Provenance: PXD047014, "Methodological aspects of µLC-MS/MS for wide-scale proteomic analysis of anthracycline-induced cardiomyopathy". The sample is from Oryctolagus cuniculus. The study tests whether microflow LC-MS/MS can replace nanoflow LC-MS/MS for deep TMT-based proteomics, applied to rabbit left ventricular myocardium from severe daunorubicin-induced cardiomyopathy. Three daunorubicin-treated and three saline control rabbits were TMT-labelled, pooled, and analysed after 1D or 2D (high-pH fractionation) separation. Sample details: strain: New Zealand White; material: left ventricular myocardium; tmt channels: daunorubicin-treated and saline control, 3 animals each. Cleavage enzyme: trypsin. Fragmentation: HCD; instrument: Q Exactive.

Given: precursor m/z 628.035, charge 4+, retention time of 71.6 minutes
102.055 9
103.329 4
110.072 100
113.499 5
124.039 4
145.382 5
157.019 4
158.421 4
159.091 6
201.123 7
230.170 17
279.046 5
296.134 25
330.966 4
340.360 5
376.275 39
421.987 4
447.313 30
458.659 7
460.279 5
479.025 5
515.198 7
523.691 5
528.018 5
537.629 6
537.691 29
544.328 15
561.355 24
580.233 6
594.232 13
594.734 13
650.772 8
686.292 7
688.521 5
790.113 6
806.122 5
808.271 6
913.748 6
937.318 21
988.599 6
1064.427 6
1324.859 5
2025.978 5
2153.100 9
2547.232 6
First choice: TGHYEC[Methylthio]AEHLIAC[Methylthio]EADLNAK[TMT6plex], 99%
Mods: methylthio (MMTS) blocking on C6, methylthio (MMTS) blocking on C13 and a TMT 6/10/11-plex tag on K20
Formula: C102[13C]4H166N27[15N]O34S4
Calculated monoisotopic mass: 2508.1109 Da
Matched intensity: 70%
Cleavages seen: 10 of 19
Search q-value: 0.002
Protein match: Ankyrin repeat domain-containing protein 1 (ANKRD1, Q9TU71)
Location: 229-248
Protein's organism: Oryctolagus cuniculus
Stretches of unproven order: T1-H3, Y4-A7, C13-L17
Annotation: 376.275 (y1) | 447.313 (y2) | 561.355 (y3) | 296.134 (b3) | 808.271 (b7) | 937.318 (b8) | 537.691 (b9++) | 594.232 (b10++) | 650.772 (b11++) | 686.292 (b12++) | 544.328 (y3-NH3) | 279.046 (internal EC[Methylthio]) | 102.055 (imm E) | 110.072 (imm H) | 230.170 (whole tag) | 594.734 (b10++ iso1)